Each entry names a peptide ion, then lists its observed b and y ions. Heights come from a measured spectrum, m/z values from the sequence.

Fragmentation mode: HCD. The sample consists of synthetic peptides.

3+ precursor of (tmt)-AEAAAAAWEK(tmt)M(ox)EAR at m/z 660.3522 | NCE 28
(246.156; 100) "y(2)"
(175.119; 32) "y(1)"
(440.250; 25) "y(5)++"
(430.250; 18) "b(2)"
(867.450; 16) "b(12)++"
(643.361; 15) "b(5)"
(301.207; 14) "b(1)"
(785.435; 13) "b(7)"
(572.324; 12) "b(4)"
(714.398; 12) "b(6)"
(729.411; 10) "b(10)++"
(501.287; 6) "b(3)"
(902.969; 6) "b(13)++"
(375.199; 5) "y(3)"
(597.811; 4) "y(7)++"
(775.403; 4) "y(12)++"
(839.925; 4) "y(13)++"
(802.929; 3) "b(11)++"
(1100.557; 3) "b(9)"
(522.234; 2) "y(4)"
(668.848; 2) "y(9)++"
(704.366; 2) "y(10)++"
(971.515; 2) "b(8)"
(504.771; 1) "y(6)++"

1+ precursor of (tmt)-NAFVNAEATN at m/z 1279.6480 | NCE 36
(562.319; 100) "b(3)"
(415.250; 81) "b(2)"
(344.213; 47) "b(1)"
(775.430; 45) "b(5)"
(661.387; 39) "b(4)"
(846.467; 19) "b(6)"
(975.510; 18) "b(7)"
(1046.547; 4) "b(8)"
(234.108; 2) "y(2)"
(133.061; 1) "y(1)"

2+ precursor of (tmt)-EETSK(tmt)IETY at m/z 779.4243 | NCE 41
(488.255; 100) "b(2)"
(359.213; 91) "b(1)"
(517.300; 66) "b(5)++"
(589.303; 61) "b(3)"
(676.335; 57) "b(4)"
(638.363; 38) "b(7)++"
(573.842; 19) "b(6)++"
(969.545; 12) "y(6)"
(882.513; 10) "y(5)"
(1070.593; 9) "y(7)"
(182.081; 7) "y(1)"
(283.129; 7) "y(2)"
(1199.636; 6) "y(8)"
(688.887; 5) "b(8)++"

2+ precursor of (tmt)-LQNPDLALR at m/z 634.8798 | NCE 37
(472.324; 100) "y(4)"
(797.435; 97) "b(5)"
(175.119; 65) "y(1)"
(585.356; 53) "b(3)"
(981.557; 39) "b(7)"
(798.447; 36) "y(7)"
(926.505; 31) "y(8)"
(471.313; 28) "b(2)"
(910.520; 28) "b(6)"
(343.254; 26) "b(1)"
(684.404; 24) "y(6)"
(359.240; 6) "y(3)"
(288.203; 5) "y(2)"
(587.351; 4) "y(5)"
(682.409; 4) "b(4)"

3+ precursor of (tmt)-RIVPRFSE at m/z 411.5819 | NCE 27
(635.315; 100) "y(5)"
(193.639; 52) "b(1)++"
(148.060; 34) "y(1)"
(235.092; 24) "y(2)"
(299.716; 24) "b(3)++"
(318.161; 17) "y(5)++"
(734.383; 15) "y(6)"
(847.467; 14) "y(7)"
(250.181; 12) "b(2)++"
(426.292; 10) "b(5)++"
(348.242; 6) "b(4)++"
(386.271; 6) "b(1)"
(382.161; 4) "y(3)"
(598.424; 4) "b(3)"

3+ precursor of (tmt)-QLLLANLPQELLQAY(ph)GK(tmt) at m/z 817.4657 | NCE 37
(882.561; 100) "b(6)"
(995.645; 95) "b(7)"
(747.364; 71) "y(4)"
(697.481; 53) "b(4)"
(433.297; 49) "y(2)"
(584.397; 47) "b(3)"
(676.327; 47) "y(3)"
(376.276; 43) "y(1)"
(768.518; 39) "b(5)"
(471.313; 22) "b(2)"
(988.507; 20) "y(6)"
(358.229; 11) "b(1)"
(1101.591; 8) "y(7)"
(338.667; 6) "y(3)++"

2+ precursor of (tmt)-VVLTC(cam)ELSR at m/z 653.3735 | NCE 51
(329.239; 100) "b(1)"
(428.307; 96) "b(2)"
(175.119; 74) "y(1)"
(541.391; 47) "b(3)"
(642.439; 17) "b(4)"
(375.235; 16) "y(3)"
(262.151; 15) "y(2)"
(664.308; 5) "y(5)"
(802.469; 4) "b(5)"
(504.278; 3) "y(4)"
(765.356; 2) "y(6)"
(878.440; 2) "y(7)"
(977.508; 2) "y(8)"

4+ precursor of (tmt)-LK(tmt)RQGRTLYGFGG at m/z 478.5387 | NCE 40
(544.675; 100) "b(10)+++"
(133.061; 75) "y(2)"
(525.668; 46) "b(9)+++"
(471.314; 12) "b(8)+++"
(593.698; 9) "b(11)+++"
(350.760; 7) "b(2)++"
(816.509; 7) "b(10)++"
(433.619; 6) "b(7)+++"
(399.936; 5) "b(6)+++"
(280.129; 4) "y(3)"
(343.254; 4) "b(1)"
(428.810; 4) "b(3)++"
(286.209; 3) "b(3)+++"
(649.925; 3) "b(7)++"
(706.467; 3) "b(8)++"
(612.705; 2) "b(12)+++"
(787.998; 2) "b(9)++"
(328.895; 1) "b(4)+++"

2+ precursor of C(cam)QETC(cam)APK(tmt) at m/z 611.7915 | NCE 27
(473.328; 100) "y(2)"
(289.096; 35) "b(2)"
(704.396; 33) "y(4)"
(544.366; 32) "y(3)"
(805.444; 31) "y(5)"
(934.487; 28) "y(6)"
(418.139; 26) "b(3)"
(519.187; 14) "b(4)"
(750.255; 11) "b(6)"
(376.276; 7) "y(1)"
(679.217; 6) "b(5)"

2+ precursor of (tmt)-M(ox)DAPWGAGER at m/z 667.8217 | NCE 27
(492.233; 100) "b(2)"
(175.119; 65) "y(1)"
(843.411; 61) "y(8)"
(660.322; 36) "b(4)"
(563.270; 32) "b(3)"
(377.206; 20) "b(1)"
(772.374; 16) "y(7)"
(958.438; 9) "y(9)"
(1160.524; 7) "b(9)"
(361.183; 6) "y(3)"
(489.242; 6) "y(5)"
(846.402; 6) "b(5)"
(974.460; 6) "b(7)"
(432.220; 4) "y(4)"
(903.423; 3) "b(6)"
(304.162; 2) "y(2)"
(675.321; 1) "y(6)"

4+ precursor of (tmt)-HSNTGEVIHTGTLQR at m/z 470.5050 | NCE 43
(367.229; 100) "b(1)"
(675.378; 71) "y(6)"
(574.331; 52) "y(5)"
(184.118; 48) "b(1)++"
(175.119; 46) "y(1)"
(454.261; 33) "b(2)"
(812.437; 33) "y(7)"
(284.656; 23) "b(3)++"
(855.416; 23) "b(6)"
(428.212; 19) "b(6)++"
(568.304; 19) "b(3)"
(227.634; 17) "b(2)++"
(363.690; 15) "b(5)++"
(406.722; 15) "y(7)++"
(303.178; 12) "y(2)"
(416.262; 12) "y(3)"
(517.309; 10) "y(4)"
(925.521; 10) "y(8)"
(335.180; 8) "b(4)++"
(726.373; 6) "b(5)"
(954.484; 6) "b(7)"
(463.264; 4) "y(8)++"
(669.352; 4) "b(4)"

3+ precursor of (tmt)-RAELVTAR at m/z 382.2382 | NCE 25
(175.119; 100) "y(1)"
(347.204; 68) "y(3)"
(293.679; 59) "b(3)++"
(446.272; 46) "y(4)"
(450.279; 46) "b(6)++"
(485.798; 46) "b(7)++"
(559.356; 38) "y(5)"
(399.755; 21) "b(5)++"
(193.639; 16) "b(1)++"
(350.221; 13) "b(4)++"
(688.399; 8) "y(6)"
(246.156; 6) "y(2)"
(280.182; 6) "y(5)++"
(223.640; 5) "y(4)++"

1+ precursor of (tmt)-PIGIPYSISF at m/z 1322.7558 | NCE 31
(957.561; 100) "b(7)"
(610.413; 79) "b(4)"
(1070.645; 61) "b(8)"
(870.529; 40) "b(6)"
(440.307; 37) "b(2)"
(1157.677; 29) "b(9)"
(713.350; 25) "y(6)"
(253.118; 7) "y(2)"
(707.465; 5) "b(5)"

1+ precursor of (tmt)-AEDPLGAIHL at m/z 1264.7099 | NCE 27
(720.440; 100) "y(7)"
(996.556; 88) "b(8)"
(545.277; 81) "b(3)"
(883.472; 54) "b(7)"
(1133.615; 53) "b(9)"
(755.414; 17) "b(5)"
(269.161; 13) "y(2)"
(812.435; 13) "b(6)"
(835.467; 11) "y(8)"
(964.510; 6) "y(9)"
(430.250; 5) "b(2)"
(510.303; 4) "y(5)"
(642.330; 3) "b(4)"